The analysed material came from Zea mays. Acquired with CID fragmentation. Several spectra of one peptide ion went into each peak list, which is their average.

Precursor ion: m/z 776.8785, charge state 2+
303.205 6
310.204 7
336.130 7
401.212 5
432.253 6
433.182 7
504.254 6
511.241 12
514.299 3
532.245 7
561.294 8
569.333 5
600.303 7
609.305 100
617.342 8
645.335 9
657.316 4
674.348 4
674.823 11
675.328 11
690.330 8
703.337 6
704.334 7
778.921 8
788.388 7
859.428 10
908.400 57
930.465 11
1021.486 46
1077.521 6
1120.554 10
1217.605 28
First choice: FGMPVLMSEEEKR (confidence 99%)
Monoisotopic mass: 1551.7425 Da
Explained intensity: 85%
Bond coverage: 10 of 12
Order taken from the database: M7-S8, K12-R13
Explained peaks: 303.205 y2, 310.204 internal-PVL, 336.130 b3, 432.253 y3, 433.182 b4, 504.254 a5, 511.241 y8²⁺, 532.245 b5, 561.294 y4, 600.303 y10-H2O²⁺, 609.305 y10²⁺, 617.342 a6, 645.335 b6, 657.316 internal-PVLMSE, 674.823 y11²⁺, 675.328 y11²⁺ iso1, 690.330 y5, 703.337 y12²⁺, 908.400 y7, 1021.486 y8, 1120.554 y9, 1217.605 y10